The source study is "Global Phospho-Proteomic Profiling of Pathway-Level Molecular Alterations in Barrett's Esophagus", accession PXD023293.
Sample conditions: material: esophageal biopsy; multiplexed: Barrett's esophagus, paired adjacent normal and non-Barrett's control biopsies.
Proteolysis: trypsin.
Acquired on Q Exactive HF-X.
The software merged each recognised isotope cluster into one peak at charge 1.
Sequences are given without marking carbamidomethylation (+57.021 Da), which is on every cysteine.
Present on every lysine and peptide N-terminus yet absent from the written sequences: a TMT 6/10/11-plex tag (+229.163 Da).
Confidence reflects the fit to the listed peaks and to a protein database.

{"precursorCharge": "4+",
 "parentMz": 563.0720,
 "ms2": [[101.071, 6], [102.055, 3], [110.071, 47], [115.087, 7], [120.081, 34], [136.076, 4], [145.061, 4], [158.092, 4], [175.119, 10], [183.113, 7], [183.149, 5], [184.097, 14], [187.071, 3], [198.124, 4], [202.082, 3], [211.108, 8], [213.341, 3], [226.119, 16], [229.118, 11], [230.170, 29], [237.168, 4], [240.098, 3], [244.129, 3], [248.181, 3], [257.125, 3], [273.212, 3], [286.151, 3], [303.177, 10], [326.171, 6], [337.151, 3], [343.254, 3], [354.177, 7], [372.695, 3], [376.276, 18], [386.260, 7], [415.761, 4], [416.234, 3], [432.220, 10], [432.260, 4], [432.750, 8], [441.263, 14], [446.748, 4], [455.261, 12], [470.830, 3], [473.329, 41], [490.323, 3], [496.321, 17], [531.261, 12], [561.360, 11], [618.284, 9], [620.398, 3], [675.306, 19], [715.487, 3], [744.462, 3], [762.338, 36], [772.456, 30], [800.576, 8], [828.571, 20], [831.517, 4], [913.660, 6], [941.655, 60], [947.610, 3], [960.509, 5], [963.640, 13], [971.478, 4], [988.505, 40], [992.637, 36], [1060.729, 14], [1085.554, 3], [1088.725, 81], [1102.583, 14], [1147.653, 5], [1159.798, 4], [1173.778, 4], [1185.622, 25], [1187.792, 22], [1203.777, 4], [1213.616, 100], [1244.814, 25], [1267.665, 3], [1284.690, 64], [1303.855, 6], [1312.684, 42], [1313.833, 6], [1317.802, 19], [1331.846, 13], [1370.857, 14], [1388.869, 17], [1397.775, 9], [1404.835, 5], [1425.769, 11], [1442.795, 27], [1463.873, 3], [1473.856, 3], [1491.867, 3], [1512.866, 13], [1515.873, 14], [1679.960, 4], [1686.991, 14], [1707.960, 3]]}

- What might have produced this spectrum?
  AKGILFVGSGVSGGEEGAR
Est. probability: 99%

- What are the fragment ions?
  102.055	E immonium
120.081	F immonium
158.092	y1-NH3
175.119	y1
202.082	internal GSG
226.119	internal VGS-H2O
230.170	whole tag
244.129	internal VGS
273.212	a1
286.151	y3-NH3
303.177	y3
432.220	y4
618.284	y6
675.306	y7
715.487	b3
762.338	y8
800.576	a4
828.571	b4
913.660	a5
941.655	b5
1060.729	a6
1088.725	b6
1159.798	a7
1187.792	b7
1244.814	b8
1303.855	a9
1313.833	b9-H2O
1331.846	b9
1370.857	b10-H2O
1388.869	b10